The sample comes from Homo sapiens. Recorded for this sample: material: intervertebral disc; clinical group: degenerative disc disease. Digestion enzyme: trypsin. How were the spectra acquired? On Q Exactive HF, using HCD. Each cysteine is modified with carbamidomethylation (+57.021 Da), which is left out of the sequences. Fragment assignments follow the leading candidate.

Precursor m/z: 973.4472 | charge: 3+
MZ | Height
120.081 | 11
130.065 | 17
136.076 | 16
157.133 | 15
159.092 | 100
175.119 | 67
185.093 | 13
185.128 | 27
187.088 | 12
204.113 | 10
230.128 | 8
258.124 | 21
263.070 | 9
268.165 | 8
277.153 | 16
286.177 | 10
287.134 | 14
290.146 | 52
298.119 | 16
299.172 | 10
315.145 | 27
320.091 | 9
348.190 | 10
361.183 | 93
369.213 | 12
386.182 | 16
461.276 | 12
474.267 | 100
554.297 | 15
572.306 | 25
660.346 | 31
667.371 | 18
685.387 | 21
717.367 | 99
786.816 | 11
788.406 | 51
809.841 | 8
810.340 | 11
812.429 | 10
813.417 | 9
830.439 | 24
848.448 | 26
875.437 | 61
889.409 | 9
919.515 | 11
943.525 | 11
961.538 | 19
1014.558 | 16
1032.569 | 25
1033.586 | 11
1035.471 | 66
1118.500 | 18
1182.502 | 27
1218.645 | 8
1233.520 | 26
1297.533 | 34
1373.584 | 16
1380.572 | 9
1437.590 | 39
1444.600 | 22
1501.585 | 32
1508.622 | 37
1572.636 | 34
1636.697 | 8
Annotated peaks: 175.119 = y1; 290.146 = y2; 361.183 = y3; 474.267 = y4; 660.346 = y5; 717.367 = y6; 788.406 = y7; 875.437 = y8; 1035.471 = y9; 1182.502 = y10; 1297.533 = y11; 1501.585 = y13; 1572.636 = y14; 786.816 = y14 2+; 185.128 = b2; 286.177 = b3; 572.306 = b6; 685.387 = b7; 848.448 = b8; 961.538 = b9; 1032.569 = b10; 1218.645 = b11; 1118.500 = y10-CH4SO; 1380.572 = y12-CH4SO; 1437.590 = y13-CH4SO; 1508.622 = y14-CH4SO; 268.165 = b3-H2O; 369.213 = b4-H2O; 554.297 = b6-H2O; 667.371 = b7-H2O; 830.439 = b8-H2O; 943.525 = b9-H2O; 1014.558 = b10-H2O; 157.133 = a2; 230.128 = AW-CO internal; 258.124 = AW internal; 263.070 = M[Oxidation]D internal; 277.153 = LY internal; 287.134 = TGQ internal; 299.172 = GQL internal; 315.145 = WQ internal; 320.091 = GM[Oxidation]D internal; 348.190 = YLA internal; 386.182 = AWQ internal; 461.276 = LYLA internal; 136.076 = Y immonium; 159.092 = W immonium
Assignment: LATTGQLYLAWQAGM[Oxidation]DM[Oxidation]CSAGWLADR (confidence 99%)
Elemental formula: C126H192N34O40S3; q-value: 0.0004; Species: Homo sapiens; Observed mass: 2917.320 Da; Order not fixed by the main ion series: L1-A2, T4-Q6, G14-M15